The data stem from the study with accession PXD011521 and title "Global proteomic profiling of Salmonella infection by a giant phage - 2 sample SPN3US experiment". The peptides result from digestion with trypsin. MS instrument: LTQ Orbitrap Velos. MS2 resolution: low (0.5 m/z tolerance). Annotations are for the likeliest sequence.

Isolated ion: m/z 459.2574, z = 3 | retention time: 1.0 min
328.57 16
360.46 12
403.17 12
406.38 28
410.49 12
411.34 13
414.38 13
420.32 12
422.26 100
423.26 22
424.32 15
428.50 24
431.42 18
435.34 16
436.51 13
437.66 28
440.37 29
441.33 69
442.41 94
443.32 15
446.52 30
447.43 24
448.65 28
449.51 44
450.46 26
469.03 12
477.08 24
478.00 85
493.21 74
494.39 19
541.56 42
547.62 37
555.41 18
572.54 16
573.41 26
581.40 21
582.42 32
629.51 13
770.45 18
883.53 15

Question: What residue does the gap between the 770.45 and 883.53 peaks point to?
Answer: Difference 113.08, in line with leucine or isoleucine (L/I) (residue mass 113.08).

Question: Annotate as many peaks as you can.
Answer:
m/z 422.26: y4+
m/z 493.21: y5+ +A
m/z 411.34: y9++
m/z 582.42: y12++ +TQL
m/z 555.41: b5+
m/z 770.45: b8+ +TGG
m/z 883.53: b9+ +L
m/z 478.00: b10++ +A
m/z 469.03: b10-H2O++
m/z 442.41: b9++ or b4+
m/z 423.26: y4+ isotope
m/z 494.39: y5+ isotope

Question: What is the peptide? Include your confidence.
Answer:
1. VITQLTGGLAGM[+15.9949]AK	0.99

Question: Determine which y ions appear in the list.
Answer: y4, y5, y9 and y12.